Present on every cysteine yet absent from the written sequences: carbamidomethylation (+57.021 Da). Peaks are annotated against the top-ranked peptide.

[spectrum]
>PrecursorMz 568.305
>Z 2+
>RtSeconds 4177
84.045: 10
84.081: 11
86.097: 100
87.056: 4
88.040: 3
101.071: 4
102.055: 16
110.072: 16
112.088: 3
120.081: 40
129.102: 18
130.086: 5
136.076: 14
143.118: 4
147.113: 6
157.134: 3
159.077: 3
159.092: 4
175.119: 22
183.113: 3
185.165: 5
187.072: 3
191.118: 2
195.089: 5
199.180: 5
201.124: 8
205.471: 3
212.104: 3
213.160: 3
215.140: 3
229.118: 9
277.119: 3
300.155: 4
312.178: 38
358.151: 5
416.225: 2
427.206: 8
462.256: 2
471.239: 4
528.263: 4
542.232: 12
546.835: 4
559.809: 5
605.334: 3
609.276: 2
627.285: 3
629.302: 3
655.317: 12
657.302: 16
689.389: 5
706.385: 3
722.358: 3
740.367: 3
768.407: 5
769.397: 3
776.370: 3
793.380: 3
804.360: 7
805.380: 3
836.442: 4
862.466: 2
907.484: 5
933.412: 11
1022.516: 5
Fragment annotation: [(84.045, "imm Q-NH3"), (84.081, "imm K-NH3"), (86.097, "imm L/I"), (88.040, "imm D"), (101.071, "imm Q"), (120.081, "imm F"), (129.102, "y1-H2O"), (130.086, "y1-NH3"), (147.113, "y1"), (201.124, "a2"), (229.118, "b2"), (300.155, "b3"), (462.256, "y4"), (689.389, "y6"), (836.442, "y7"), (907.484, "y8"), (1022.516, "y9")]
First choice: IDAFVQSLDK
P(correct): 99%
Intensity explained: 45%
Bond coverage: 6 of 9
Order taken from the database: V5-Q6, S7-D9

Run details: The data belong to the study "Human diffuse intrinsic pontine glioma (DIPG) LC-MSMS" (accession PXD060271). The analysed material came from Homo sapiens. The digesting enzyme was trypsin. Instrument: Q Exactive HF (fragmentation by HCD).